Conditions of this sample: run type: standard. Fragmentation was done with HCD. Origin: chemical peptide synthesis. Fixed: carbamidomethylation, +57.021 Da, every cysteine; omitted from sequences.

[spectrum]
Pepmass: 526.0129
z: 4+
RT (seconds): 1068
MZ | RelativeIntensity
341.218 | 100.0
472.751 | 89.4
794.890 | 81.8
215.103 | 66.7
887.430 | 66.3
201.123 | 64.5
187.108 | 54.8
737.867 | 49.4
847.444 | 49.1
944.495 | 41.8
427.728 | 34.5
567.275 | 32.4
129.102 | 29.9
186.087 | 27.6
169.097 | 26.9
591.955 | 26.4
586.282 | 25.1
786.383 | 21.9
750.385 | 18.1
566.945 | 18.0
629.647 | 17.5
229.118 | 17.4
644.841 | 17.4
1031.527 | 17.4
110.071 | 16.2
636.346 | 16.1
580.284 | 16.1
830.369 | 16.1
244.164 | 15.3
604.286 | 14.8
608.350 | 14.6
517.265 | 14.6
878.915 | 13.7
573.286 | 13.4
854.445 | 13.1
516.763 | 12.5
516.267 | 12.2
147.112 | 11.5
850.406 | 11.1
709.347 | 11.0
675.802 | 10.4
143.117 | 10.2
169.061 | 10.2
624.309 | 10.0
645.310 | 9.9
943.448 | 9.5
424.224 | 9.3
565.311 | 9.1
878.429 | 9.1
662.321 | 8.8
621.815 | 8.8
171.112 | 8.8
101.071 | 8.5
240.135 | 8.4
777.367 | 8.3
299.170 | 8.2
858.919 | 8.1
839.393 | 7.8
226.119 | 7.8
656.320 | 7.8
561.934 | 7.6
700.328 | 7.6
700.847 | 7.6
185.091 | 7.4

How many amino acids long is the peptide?
It has 20 residues.

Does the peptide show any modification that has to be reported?
The answer is no.

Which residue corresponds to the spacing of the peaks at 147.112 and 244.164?
Measured gap 97.052 versus residue mass 97.053: a match to proline (P).

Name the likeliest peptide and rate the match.
VDLGQNGEEKSPPNASHPPK [99%]

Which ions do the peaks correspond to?
y(1) at 147.112 | y(2) at 244.164 | y(3) at 341.218 | y(3)++ at 171.112 | y(5) at 565.311 | y(6) at 636.346 | y(7) at 750.385 | y(8) at 847.444 | y(8)++ at 424.224 | y(9) at 944.495 | y(9)++ at 472.751 | y(10) at 1031.527 | y(10)++ at 516.267 | y(12)++ at 644.841 | y(14)++ at 737.867 | y(15)++ at 794.890 | y(16)++ at 858.919 | y(17)++ at 887.430 | y(17)+++ at 591.955 | y(18)+++ at 629.647 | b(2) at 215.103 | y(1)-H2O at 129.102 | y(13)-NH3++ at 700.847 | y(15)-NH3++ at 786.383 | y(16)-NH3++ at 850.406 | y(17)-H2O++ at 878.429 | y(17)-NH3++ at 878.915 | a(2) at 187.108 | int SP at 185.091 | int GQ at 186.087 | int DL-CO at 201.123 | int DL at 229.118 | int LGQ at 299.170 | int PPNASH at 604.286 | immonium Q at 101.071 | immonium H at 110.071

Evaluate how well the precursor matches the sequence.
We calculate m/z 526.0132, so the error is -0.5 ppm.

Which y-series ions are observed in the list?
y1, y2, y3, y5, y6, y7, y8, y9, y10, y12, y14, y15, y16, y17 and y18.

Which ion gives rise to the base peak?
m/z 341.218 is due to y(3), that is, the last 3 residues (PPK), charge 1+.

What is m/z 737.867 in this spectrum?
mz=737.867; ion=y(14)++; description=the last 14 residues (GEEKSPPNASHPPK), charge 2+